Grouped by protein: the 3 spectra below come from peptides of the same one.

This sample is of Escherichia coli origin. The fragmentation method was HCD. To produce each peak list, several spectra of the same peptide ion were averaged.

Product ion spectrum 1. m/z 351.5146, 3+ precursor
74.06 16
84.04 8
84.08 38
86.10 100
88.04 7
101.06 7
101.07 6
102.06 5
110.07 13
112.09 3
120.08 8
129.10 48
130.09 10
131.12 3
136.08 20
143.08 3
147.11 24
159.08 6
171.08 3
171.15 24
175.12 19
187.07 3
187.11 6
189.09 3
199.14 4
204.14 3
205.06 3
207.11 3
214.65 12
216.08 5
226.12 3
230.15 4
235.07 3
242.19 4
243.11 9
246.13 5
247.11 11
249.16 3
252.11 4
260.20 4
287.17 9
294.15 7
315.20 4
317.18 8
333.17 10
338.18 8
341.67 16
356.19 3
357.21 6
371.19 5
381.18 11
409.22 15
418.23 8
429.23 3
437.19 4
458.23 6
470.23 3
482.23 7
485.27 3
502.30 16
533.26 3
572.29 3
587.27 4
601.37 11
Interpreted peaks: y1^2 74.06 | imm K-NH3 84.08 | imm L/I 86.10 | imm D 88.04 | y1-H2O 129.10 | y1-NH3 130.09 | y1 147.11 | y2-CH4SO 230.15 | b2 242.19 | y2 294.15 | y3-CH4SO 317.18 | b3 357.21 | b7-H2O^2 371.19 | y3 381.18 | y4-CH4SO 418.23 | int KDVD 458.23 | y8^2 470.23 | y4 482.23 | y5-CH4SO 533.26
Interpretation: LKDVDTSM(+15.99)K, confident, 99%

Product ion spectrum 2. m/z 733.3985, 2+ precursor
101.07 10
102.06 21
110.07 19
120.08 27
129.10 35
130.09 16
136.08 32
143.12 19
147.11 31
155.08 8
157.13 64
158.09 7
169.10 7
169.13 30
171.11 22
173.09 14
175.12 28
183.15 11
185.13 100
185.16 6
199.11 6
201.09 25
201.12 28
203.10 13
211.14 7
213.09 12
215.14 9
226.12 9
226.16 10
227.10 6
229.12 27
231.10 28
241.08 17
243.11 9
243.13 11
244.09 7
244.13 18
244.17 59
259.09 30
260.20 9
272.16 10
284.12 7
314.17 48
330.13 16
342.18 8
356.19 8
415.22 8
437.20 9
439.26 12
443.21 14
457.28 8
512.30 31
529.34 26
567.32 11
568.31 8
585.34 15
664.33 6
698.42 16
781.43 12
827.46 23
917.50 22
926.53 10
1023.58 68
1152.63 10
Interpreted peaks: imm Q 101.07 | imm E 102.06 | y1-H2O 129.10 | y1-NH3 130.09 | y1 147.11 | a2 157.13 | int AE-CO 173.09 | b2 185.13 | int EP-CO 199.11 | int AE 201.09 | int VE-CO 201.12 | int EI-CO 215.14 | y2-H2O 226.16 | int EP 227.10 | int VE 229.12 | int EE-CO 231.10 | int EE-H2O 241.08 | int QN 243.11 | int EI 243.13 | y2 244.17 | int EE 259.09 | b3 314.17 | int AEE 330.13 | int QNV 342.18 | int IQN 356.19 | a4 415.22 | int PVEI 439.26 | b4 443.21 | y4 457.28 | y9^2 512.30 | int PVEIQ 567.32 | y5-NH3 568.31 | y5 585.34 | y6 698.42 | y7 827.46 | y8 926.53 | y9 1023.58 | y10 1152.63
Interpretation: LAEEPVEIQNVPK, confident, 99%

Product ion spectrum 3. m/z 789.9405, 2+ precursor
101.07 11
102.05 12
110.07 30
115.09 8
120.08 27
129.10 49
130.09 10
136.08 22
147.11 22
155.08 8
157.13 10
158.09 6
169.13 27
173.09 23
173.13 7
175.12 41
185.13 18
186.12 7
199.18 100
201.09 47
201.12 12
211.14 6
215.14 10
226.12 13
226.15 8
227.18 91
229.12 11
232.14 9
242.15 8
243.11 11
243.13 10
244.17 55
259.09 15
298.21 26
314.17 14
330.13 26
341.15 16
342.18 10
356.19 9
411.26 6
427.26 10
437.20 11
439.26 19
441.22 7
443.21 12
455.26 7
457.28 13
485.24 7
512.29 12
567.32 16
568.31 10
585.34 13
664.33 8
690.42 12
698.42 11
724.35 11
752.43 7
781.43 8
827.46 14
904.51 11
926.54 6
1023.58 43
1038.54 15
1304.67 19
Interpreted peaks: imm Q 101.07 | imm E 102.05 | y1-H2O 129.10 | y1-NH3 130.09 | y1 147.11 | a2 199.18 | y2-H2O 226.15 | b2 227.18 | y2 244.17 | b3 298.21 | int LAE 314.17 | int AEE 330.13 | int QNV 342.18 | int IQN 356.19 | b4 427.26 | int PVEI 439.26 | int LAEE 443.21 | int IQNV 455.26 | y4 457.28 | int EIQN 485.24 | y9^2 512.29 | int PVEIQ 567.32 | y5-NH3 568.31 | y5 585.34 | y6 698.42 | parent-NH3^2 781.43 | y7 827.46 | y8 926.54 | y9 1023.58
Interpretation: LLAEEPVEIQNVPK, confident, 99%

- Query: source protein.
  UDP-N-acetylglucosamine 1-carboxyvinyltransferase (murA, P0A749).

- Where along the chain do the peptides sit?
  LLAEEPVEIQNVPK (33-46), LAEEPVEIQNVPK (34-46), LKDVDTSMK (47-55).

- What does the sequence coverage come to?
  23 of the 419 residues, or 5%.